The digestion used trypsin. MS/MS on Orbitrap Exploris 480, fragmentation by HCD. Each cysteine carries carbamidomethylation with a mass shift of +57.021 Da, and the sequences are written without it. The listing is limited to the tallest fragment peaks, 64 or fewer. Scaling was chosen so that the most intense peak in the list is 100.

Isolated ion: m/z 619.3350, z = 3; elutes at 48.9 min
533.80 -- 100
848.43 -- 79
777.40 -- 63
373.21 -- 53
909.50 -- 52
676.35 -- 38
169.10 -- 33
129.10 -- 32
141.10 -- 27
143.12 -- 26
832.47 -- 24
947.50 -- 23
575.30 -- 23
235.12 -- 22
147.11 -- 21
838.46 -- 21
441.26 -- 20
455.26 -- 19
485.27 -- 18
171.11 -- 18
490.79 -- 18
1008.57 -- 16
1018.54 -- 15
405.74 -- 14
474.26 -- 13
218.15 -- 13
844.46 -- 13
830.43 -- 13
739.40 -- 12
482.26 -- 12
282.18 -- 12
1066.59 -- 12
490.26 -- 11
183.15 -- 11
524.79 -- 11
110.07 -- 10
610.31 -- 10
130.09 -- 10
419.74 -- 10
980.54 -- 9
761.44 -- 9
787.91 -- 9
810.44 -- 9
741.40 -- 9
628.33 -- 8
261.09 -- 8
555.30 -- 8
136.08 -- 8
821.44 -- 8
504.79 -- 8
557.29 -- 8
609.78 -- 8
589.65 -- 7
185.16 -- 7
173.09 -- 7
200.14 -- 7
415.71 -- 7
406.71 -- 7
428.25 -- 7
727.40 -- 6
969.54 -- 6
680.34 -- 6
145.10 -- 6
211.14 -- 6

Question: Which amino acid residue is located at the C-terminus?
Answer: Lysine, written K.

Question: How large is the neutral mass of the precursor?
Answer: 1854.983 Da, which is the difference m/z − 1.00728 multiplied by 3.

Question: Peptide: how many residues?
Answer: Number of residues: 18.

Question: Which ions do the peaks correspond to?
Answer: 147.11 = y(1), 373.21 = y(3), 474.26 = y(4), 575.30 = y(5), 676.35 = y(6), 777.40 = y(7), 848.43 = y(8), 947.50 = y(9), 1018.54 = y(10), 787.91 = y(15)^2, 844.46 = y(16)^2, 169.10 = b(2), 282.18 = b(3), 482.26 = b(5), 739.40 = b(7), 838.46 = b(8), 419.74 = b(8)^2, 909.50 = b(9), 1008.57 = b(10), 504.79 = b(10)^2, 129.10 = y(1)-H2O, 130.09 = y(1)-NH3, 557.29 = y(5)-H2O, 830.43 = y(8)-H2O, 415.71 = y(8)-H2O^2, 821.44 = b(8)-NH3, 141.10 = a(2), 143.12 = internal-VA-CO, 145.10 = internal-AT-CO, 171.11 = internal-VA, 173.09 = internal-AT, 183.15 = internal-PI-CO, 211.14 = internal-PI, 428.25 = internal-KEVA

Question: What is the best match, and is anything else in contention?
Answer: APIAEKEVAVATTTTPEK, 99%

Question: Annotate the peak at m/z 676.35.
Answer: Ion y(6) is the peak at m/z 676.35: the last 6 residues (TTTPEK), charge 1+.

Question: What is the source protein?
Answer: Transcription termination factor Rho (rho, A0AAQ0RRM6, Bacteroides intestinalis), residues 122 to 139.